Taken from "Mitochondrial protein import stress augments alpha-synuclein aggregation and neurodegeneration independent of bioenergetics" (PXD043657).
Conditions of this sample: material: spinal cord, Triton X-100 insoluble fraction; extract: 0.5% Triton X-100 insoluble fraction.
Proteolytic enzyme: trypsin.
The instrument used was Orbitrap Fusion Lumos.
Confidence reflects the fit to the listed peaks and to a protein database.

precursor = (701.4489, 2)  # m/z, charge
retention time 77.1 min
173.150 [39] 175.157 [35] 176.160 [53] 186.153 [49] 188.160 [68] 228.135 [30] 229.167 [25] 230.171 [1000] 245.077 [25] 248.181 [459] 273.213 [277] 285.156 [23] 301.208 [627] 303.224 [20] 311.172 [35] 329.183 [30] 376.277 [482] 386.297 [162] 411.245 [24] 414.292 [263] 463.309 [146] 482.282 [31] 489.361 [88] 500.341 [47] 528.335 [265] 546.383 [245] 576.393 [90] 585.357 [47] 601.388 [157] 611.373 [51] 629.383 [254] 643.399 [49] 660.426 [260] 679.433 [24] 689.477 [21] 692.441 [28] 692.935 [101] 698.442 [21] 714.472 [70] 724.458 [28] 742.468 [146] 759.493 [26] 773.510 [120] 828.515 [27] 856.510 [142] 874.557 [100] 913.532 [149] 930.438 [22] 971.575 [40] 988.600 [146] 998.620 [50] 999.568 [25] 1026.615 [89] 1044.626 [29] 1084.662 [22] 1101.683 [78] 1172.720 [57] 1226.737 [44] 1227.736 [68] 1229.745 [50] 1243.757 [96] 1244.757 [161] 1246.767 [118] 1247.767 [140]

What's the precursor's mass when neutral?
With 1.00728 as the proton mass, (m/z − 1.00728) × 2 = 1400.883 Da.

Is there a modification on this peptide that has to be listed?
Yes; a TMT 6/10/11-plex tag on the N-terminus and a TMT 6/10/11-plex tag on K9.

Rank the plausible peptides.
[TMT6plex]-AINTLNGLK[TMT6plex] 0.99

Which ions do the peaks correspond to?
228.135 is int. IN, 230.171 is intact tag, 273.213 is a1, 285.156 is int. LNG, 301.208 is b1, 311.172 is int. INT-H2O, 329.183 is int. INT, 376.277 is y1, 386.297 is a2, 414.292 is b2, 489.361 is y2, 500.341 is a3, 528.335 is b3, 546.383 is y3, 601.388 is a4, 611.373 is b4-H2O, 629.383 is b4, 643.399 is y4-NH3, 660.426 is y4, 692.441 is precursor-H2O++, 692.935 is precursor-NH3++, 714.472 is a5, 724.458 is b5-H2O, 742.468 is b5, 773.510 is y5, 828.515 is a6, 856.510 is b6, 874.557 is y6, 913.532 is b7, 971.575 is y7-NH3, 988.600 is y7, 998.620 is a8, 1026.615 is b8, 1084.662 is y8-NH3, 1101.683 is y8

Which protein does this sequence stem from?
ELAV-like protein 3 (Elavl3, Q60900), residues 96 to 104.

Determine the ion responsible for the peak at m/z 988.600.
Peak m/z 988.600 -> y7: the last 7 residues (NTLNGLK), charge 1+.

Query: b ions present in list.
b1, b2, b3, b4, b5, b6, b7 and b8.

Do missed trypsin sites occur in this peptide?
Count: 0.